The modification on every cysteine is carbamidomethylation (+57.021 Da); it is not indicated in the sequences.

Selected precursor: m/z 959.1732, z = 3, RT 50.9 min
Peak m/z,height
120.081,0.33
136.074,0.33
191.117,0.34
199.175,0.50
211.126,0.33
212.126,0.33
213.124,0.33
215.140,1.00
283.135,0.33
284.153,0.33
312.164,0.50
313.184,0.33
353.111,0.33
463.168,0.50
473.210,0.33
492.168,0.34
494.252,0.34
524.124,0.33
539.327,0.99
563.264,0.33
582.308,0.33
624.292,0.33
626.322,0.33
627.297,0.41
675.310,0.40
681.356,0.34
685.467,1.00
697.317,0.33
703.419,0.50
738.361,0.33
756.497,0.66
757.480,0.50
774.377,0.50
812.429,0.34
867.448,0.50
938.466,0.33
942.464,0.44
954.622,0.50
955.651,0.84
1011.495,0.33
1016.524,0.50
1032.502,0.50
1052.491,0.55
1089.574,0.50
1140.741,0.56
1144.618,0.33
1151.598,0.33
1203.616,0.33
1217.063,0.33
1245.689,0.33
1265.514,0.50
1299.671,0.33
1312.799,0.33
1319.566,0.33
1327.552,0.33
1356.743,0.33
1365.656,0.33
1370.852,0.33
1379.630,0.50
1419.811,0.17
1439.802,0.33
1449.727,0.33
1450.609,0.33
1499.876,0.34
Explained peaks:
m/z 120.081: Imm-F
m/z 136.074: Imm-Y
m/z 675.310: b6
m/z 685.467: y7
m/z 756.497: y8
m/z 774.377: b7
m/z 954.622: y10
m/z 1140.741: y12
m/z 1299.671: b26-18(2+)
m/z 1312.799: y14
m/z 1356.743: y27(2+)
Best candidate: YSSSHLVFNDDIQGTASVVVAGLLAALK
Confidence: probable, 90%
Modified residues: none
Calculated mass: 2874.5127 Da
Share of listed intensity explained: 20%
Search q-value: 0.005
Protein match: Malic enzyme (E6C27_scaffold82G003800, A0A5A7VH34)
Position in protein: 295-322
Measured neutral mass: 2874.498 Da

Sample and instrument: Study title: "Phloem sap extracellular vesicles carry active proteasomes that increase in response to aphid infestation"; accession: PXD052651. The material is from Cucumis melo var. momordica. The study characterises the proteome of extracellular vesicles isolated from melon phloem sap and asks how it changes in response to aphid infestation. Vesicle samples from aphid-infested and non-infested plants were analysed; each run holds two pooled samples, with two runs per condition. Recorded for this sample: material: phloem sap extracellular vesicles. Digested with trypsin. Acquisition was done on TripleTOF 5600.